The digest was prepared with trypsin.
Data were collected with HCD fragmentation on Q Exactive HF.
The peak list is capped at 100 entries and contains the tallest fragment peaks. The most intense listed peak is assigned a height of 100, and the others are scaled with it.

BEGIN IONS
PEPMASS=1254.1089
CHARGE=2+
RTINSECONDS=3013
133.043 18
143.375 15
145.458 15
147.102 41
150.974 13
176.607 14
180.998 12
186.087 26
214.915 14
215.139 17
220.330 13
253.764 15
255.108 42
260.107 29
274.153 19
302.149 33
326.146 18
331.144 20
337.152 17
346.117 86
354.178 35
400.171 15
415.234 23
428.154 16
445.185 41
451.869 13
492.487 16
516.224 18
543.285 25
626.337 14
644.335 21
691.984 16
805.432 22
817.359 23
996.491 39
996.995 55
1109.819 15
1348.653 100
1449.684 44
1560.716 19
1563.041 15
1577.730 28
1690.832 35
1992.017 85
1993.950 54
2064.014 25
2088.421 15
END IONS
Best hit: ANC[+57.0215]VAPGFIQTPMTDVLSEDTIK
Confidence: 90%
Modifications: carbamidomethylation on C3; Theoretical neutral mass: 2506.2084 Da; Matched intensity: 52%; Bonds covered: 7 of 22; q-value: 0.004; Precursor neutral mass: 2506.203 Da
Peak annotations: y7 at 805.432 | y12 at 1348.653 | y15 at 1690.832 | y18 at 1992.017 | y18²⁺ at 996.491 | b2 at 186.087 | b3 at 346.117 | b4 at 445.185 | b5 at 516.224 | b8 at 817.359 | y14-NH3 at 1560.716 | b4-NH3 at 428.154 | int PGF at 302.149 | int C[+57.0215]VA at 331.144 | int PGFI at 415.234 | int PGFIQT at 644.335 | imm. C(cam) at 133.043 | y18²⁺ isotope at 996.995